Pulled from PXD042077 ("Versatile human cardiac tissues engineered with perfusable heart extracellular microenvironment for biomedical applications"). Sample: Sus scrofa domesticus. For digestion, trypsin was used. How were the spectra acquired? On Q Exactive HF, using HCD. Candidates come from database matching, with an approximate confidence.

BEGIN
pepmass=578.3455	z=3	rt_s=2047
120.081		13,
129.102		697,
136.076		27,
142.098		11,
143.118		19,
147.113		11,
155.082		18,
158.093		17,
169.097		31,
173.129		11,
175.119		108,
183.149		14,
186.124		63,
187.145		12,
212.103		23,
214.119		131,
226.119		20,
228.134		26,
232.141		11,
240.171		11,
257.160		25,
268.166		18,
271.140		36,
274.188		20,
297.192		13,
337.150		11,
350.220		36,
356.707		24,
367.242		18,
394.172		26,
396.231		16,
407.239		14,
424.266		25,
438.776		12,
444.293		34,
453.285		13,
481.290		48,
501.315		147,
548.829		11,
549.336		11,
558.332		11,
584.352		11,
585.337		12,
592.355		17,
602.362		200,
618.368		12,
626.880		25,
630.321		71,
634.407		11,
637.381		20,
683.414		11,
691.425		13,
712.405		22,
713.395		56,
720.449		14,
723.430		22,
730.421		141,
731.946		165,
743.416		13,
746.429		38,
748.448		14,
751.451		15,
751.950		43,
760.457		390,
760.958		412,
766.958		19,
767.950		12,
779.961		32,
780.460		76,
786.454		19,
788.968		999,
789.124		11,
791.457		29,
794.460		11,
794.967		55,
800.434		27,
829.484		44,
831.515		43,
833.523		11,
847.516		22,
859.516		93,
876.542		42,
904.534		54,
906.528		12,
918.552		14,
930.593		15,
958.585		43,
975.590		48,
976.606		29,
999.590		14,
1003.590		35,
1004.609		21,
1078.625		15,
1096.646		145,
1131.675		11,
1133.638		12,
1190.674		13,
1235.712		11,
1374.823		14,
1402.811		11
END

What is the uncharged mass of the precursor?
The expression (m/z − 1.00728) × 3 evaluates to 1732.015 Da.

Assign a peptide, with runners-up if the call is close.
(+57.02)-VGGPLRPGIVQTGGIVR (confidence 0.85)

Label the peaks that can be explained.
129.10 [a1]; 155.08 [int GP]; 158.09 [y1-NH3]; 175.12 [y1]; 186.12 [a2]; 212.10 [int GGP]; 214.12 [b2]; 228.13 [int VQ]; 257.16 [y2-NH3]; 268.17 [int GPL]; 271.14 [b3]; 274.19 [y2]; 356.71 [y7-H2O²⁺]; 396.23 [b8²⁺]; 424.27 [int GPLR]; 444.29 [y4]; 501.32 [y5]; 548.83 [y11²⁺]; 549.34 [y11²⁺ 13C]; 584.35 [y6-H2O]; 585.34 [y6-NH3]; 602.36 [y6]; 618.37 [y12-NH3²⁺]; 626.88 [y12²⁺]; 634.41 [int PLRPGI]; 637.38 [b6]; 683.41 [y13²⁺]; 712.41 [y7-H2O]; 713.40 [y7-NH3]; 723.43 [y14-NH3²⁺]; 730.42 [y7]; 731.95 [y14²⁺]; 751.45 [y15-H2O²⁺]; 751.95 [y15-NH3²⁺]; 760.46 [y15²⁺]; 760.96 [y15²⁺ 13C]; 779.96 [b16²⁺]; 780.46 [y16-NH3²⁺]; 788.97 [y16²⁺]; 791.46 [b8]; 829.48 [y8]; 876.54 [a9]; 904.53 [b9]; 999.59 [y10]; 1078.63 [y11-H2O]; 1096.65 [y11]; 1131.68 [b11]; 1235.71 [y12-NH3]